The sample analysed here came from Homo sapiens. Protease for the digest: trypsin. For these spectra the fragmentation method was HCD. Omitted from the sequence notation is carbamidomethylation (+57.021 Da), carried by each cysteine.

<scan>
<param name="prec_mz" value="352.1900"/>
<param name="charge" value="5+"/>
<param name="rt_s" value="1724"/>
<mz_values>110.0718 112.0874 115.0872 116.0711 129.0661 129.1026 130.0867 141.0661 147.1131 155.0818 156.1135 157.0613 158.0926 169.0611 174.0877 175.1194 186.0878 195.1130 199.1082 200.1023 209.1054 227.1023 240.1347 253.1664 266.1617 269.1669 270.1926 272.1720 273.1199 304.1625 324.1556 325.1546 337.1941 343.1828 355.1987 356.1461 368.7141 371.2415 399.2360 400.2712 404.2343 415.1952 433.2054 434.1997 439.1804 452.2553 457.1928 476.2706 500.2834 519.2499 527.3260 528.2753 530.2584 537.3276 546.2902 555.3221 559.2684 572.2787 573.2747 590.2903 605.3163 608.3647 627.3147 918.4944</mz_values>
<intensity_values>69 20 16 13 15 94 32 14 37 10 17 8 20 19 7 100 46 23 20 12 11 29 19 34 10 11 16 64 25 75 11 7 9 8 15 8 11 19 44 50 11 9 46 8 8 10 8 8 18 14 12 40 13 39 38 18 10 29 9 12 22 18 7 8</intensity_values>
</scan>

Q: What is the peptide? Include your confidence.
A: ANSPEKPPEAGAAHKPR (prob. 0.99)

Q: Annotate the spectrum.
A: 110.0718 imm. H; 112.0874 imm. R-NH3; 158.0926 a2; 169.0611 b2-NH3; 175.1194 y1; 186.0878 b2; 200.1023 AGA internal; 269.1669 y4²⁺; 272.1720 y2; 273.1199 b3; 324.1556 PPE internal; 355.1987 PEK internal; 368.7141 y7²⁺; 400.2712 y3; 404.2343 y8²⁺; 452.2553 PEKP internal; 528.2753 b16³⁺; 537.3276 y4; 608.3647 y5; 627.3147 b6; 918.4944 y9-H2O

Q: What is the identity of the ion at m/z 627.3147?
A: mz=627.3147; ion=b6; description=the first 6 residues (ANSPEK), charge 1+

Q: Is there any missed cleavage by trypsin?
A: No missed cleavages.

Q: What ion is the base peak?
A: The identity of the m/z 175.1194 peak is y1: the last residue (R), charge 1+.